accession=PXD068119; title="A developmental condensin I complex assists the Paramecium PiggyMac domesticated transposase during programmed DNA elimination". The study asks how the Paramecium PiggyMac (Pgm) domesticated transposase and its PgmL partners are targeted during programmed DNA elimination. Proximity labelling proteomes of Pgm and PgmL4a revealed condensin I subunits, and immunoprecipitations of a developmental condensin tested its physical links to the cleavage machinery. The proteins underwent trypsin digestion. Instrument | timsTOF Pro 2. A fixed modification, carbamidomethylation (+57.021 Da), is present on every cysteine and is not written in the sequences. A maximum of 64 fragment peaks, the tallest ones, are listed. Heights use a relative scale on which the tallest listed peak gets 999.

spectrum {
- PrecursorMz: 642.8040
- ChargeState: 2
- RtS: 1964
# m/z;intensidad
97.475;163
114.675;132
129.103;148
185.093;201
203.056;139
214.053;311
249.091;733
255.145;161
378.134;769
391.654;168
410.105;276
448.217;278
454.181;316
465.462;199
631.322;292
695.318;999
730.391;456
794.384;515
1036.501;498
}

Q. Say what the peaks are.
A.
  454.181 y3
  695.318 y5
  794.384 y6
  1036.501 y8
  249.091 b2
  378.134 b3
  129.103 y1-H2O
  631.322 y5-CH4SO
  730.391 y6-CH4SO
  185.093 b2-CH4SO

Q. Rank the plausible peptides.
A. TM[Oxidation]ELVLQM[Oxidation]CK
Posterior probability: 99%

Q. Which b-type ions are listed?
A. b2 and b3.

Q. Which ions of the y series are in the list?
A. y3, y5, y6 and y8.

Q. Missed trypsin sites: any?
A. There are none.

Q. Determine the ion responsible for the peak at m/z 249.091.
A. m/z: 249.091 | Ion: b2 | Description: the first 2 residues (TM), charge 1+